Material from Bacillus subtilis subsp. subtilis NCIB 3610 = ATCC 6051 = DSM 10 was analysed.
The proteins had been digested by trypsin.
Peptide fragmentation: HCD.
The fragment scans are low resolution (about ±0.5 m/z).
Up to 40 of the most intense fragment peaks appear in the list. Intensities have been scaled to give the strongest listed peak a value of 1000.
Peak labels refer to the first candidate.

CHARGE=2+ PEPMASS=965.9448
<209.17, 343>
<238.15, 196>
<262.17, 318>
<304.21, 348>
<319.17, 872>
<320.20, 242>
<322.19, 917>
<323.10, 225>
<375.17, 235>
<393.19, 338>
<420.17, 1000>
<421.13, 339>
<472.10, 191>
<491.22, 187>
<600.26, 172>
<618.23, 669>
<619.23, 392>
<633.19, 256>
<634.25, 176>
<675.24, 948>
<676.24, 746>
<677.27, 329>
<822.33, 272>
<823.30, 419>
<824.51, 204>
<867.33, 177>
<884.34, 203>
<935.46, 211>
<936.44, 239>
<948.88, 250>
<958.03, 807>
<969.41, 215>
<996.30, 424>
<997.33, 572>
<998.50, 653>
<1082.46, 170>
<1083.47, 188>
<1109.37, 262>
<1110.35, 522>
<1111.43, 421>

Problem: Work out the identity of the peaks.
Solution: 262.17: y2+; 319.17: y3+; 420.17: y4+; 618.23: y6+; 675.24: y7+; 822.33: y8+; 935.46: y9+; 375.17: b3+; 633.19: b5+; 867.33: b7+; 996.30: b8+; 1109.37: b9+; 600.26: y6-H2O+; 421.13: y4+ isotope

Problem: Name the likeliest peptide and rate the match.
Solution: MSREEYAELFGPTTGDK
Estimated probability: 0.99

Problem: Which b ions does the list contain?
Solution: b3, b5, b7, b8 and b9.

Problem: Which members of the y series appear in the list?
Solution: y2, y3, y4, y6, y7, y8 and y9.

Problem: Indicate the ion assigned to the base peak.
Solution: Assignment for m/z 420.17: y4+, i.e. the last 4 residues (TGDK), charge 1+.

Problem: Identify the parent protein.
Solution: Urease subunit alpha (ureC, P77837), residues 3 to 19.